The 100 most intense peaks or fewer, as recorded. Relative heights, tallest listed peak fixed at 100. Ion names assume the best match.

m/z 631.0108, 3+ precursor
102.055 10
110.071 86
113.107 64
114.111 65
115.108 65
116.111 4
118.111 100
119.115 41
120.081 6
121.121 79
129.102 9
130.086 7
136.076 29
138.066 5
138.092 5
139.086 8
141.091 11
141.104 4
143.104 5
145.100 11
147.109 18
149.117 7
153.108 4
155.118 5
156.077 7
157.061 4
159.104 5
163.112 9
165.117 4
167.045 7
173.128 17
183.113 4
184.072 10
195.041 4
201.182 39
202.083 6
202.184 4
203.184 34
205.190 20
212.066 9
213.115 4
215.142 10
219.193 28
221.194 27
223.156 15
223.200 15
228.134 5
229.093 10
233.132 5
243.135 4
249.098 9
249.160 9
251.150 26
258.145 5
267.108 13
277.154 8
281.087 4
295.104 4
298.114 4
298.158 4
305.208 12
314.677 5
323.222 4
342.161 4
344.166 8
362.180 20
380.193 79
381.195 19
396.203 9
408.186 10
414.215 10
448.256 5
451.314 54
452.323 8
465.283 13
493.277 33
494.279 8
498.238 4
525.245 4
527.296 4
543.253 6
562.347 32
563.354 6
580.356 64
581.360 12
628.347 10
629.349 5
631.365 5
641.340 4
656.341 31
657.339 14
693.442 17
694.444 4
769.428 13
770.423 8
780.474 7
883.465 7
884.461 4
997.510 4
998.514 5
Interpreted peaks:
451.314 y1
580.356 y2
693.442 y3
780.474 y4
243.135 b2
380.193 b3
493.277 b4
656.341 b5
769.428 b6
883.465 b7
997.510 b8
562.347 y2-H2O
362.180 b3-H2O
215.142 a2
465.283 a4
628.347 a5
184.072 int. NS-H2O
202.083 int. NS
223.156 int. HL-CO
228.134 int. LN
229.093 int. NN
249.098 int. EH-H2O
249.160 int. LY-CO
251.150 int. HL
267.108 int. EH
277.154 int. LY
414.215 int. HLY
527.296 int. HLYL
543.253 int. EHLY
102.055 immonium E
110.071 immonium H
136.076 immonium Y
113.107 reporter ion
114.111 reporter ion
115.108 reporter ion
116.111 reporter ion
118.111 reporter ion
119.115 reporter ion
121.121 reporter ion
381.195 b3 iso1
494.279 b4 iso1
563.354 y2-H2O iso1
581.360 y2 iso1
629.349 a5 iso1
657.339 b5 iso1
694.444 y3 iso1
884.461 b7 iso1
998.514 b8 iso1
Leading candidate: LEHLYLNNNSIEK[iTRAQ8plex]
P(correct): 0.99
Modifications: an iTRAQ 8-plex tag on K13; Calculated mass: 1890.0154 Da; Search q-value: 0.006; Protein's organism: Capra hircus; Measured neutral mass: 1890.011 Da; Order not fixed by the main ion series: L1-E2

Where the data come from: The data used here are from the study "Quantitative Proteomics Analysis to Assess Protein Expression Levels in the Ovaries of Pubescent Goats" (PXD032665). The sample comes from Capra hircus. Sample details: strain: Anhui white goat; material: ovary; itraq mix: prepubertal and pubertal ovaries. Digestion: trypsin. The data come from Q Exactive HF.